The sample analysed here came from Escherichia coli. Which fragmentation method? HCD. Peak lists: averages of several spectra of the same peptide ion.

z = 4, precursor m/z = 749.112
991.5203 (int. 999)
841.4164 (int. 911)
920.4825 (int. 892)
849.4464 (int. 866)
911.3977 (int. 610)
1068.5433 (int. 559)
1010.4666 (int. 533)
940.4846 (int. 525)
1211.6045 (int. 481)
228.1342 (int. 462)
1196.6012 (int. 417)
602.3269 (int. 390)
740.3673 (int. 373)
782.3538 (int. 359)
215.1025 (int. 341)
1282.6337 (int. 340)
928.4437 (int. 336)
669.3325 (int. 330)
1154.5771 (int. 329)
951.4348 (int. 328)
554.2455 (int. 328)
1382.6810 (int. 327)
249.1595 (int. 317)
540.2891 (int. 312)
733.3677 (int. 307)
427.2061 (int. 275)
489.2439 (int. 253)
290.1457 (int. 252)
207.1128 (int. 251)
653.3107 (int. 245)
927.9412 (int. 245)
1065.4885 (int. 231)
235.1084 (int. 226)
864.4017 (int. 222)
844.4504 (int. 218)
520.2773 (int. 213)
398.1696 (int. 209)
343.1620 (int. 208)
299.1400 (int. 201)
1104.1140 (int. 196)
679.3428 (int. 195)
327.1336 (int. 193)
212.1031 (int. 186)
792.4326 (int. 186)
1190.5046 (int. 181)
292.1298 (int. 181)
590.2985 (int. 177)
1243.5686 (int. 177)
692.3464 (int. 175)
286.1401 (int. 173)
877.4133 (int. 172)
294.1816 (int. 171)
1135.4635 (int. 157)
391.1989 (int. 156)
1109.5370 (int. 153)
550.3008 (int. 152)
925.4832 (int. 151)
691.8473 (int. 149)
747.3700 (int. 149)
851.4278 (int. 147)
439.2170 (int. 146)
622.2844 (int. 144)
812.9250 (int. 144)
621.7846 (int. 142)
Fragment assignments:
b3 228.1342
y2 290.1457
b4 391.1989
AYY internal 398.1696
y3 427.2061
y4 540.2891
y5 669.3325
y11 2+ 691.8473
y11 2+ 13C 692.3464
y6 740.3673
y7 841.4164
y8 940.4846
y9 1068.5433
y10 1196.6012
y11 1382.6810
Match: GVAYYIEAGTLTN[+0.9840]EQWQQVTAELHDR
Probability correct: 0.99
PTMs: deamidation on N13
Elemental formula: C132H197N35O45
Monoisotopic mass: 2992.4203 Da
Share of listed intensity explained: 28%
Backbone bonds with an ion: 12 of 25
Species: Escherichia coli
Residues the ladder does not order: G1-A3, Y5-Q15, D25-R26